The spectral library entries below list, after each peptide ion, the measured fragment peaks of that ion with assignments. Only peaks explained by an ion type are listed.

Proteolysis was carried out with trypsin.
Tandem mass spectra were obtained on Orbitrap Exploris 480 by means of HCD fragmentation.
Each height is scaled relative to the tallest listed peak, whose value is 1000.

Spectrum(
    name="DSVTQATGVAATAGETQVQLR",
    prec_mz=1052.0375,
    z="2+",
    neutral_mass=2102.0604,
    Mz=np.array([175.119, 203.066, 230.113, 283.139, 284.123, 288.203, 301.150, 302.133, 329.183, 385.171, 400.219, 402.198, 403.183, 416.179, 416.262, 513.228, 515.327, 531.239, 584.268, 585.256, 602.278, 643.392, 685.315, 703.323, 742.336, 744.442, 760.344, 831.415, 841.405, 859.414, 873.476, 912.445, 930.495, 983.479, 1001.533, 1102.582, 1173.621, 1226.646, 1227.641, 1244.659, 1343.727, 1400.750, 1501.794, 1554.819, 1572.832, 1700.908]),
    intensity=np.array([113, 31, 103, 24, 147, 100, 61, 86, 31, 121, 33, 41, 118, 29, 178, 80, 71, 73, 109, 53, 185, 66, 111, 100, 150, 141, 86, 32, 138, 183, 73, 79, 505, 38, 371, 508, 577, 37, 39, 1000, 156, 469, 393, 34, 228, 45]),
    assignment=["y(1)", "b(2)", "internal-TQ", "internal-TQA-H2O", "b(3)-H2O", "y(2)", "internal-TQA", "b(3)", "internal-VTQ", "b(4)-H2O", "internal-VTQA", "internal-TQAT", "b(4)", "internal-GETQ", "y(3)", "b(5)-H2O", "y(4)", "b(5)", "b(6)-H2O", "b(6)-NH3", "b(6)", "y(5)", "b(7)-H2O", "b(7)", "b(8)-H2O", "y(6)", "b(8)", "a(9)", "b(9)-H2O", "b(9)", "y(7)", "b(10)-H2O", "y(8)", "b(11)-H2O", "y(9)", "y(10)", "y(11)", "y(12)-H2O", "y(12)-NH3", "y(12)", "y(13)", "y(14)", "y(15)", "y(16)-H2O", "y(16)", "y(17)"]
)
Certainty: 99%

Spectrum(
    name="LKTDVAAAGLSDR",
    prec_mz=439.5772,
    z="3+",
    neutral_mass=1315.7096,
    Mz=np.array([158.093, 175.119, 377.178, 490.263, 529.270, 547.283, 618.322, 628.364, 689.354, 699.410]),
    intensity=np.array([147, 941, 519, 196, 224, 1000, 500, 227, 213, 229]),
    assignment=["y(1)-NH3", "y(1)", "y(3)", "y(4)", "y(5)-H2O", "y(5)", "y(6)", "b(6)", "y(7)", "b(7)"]
)
Certainty: 99%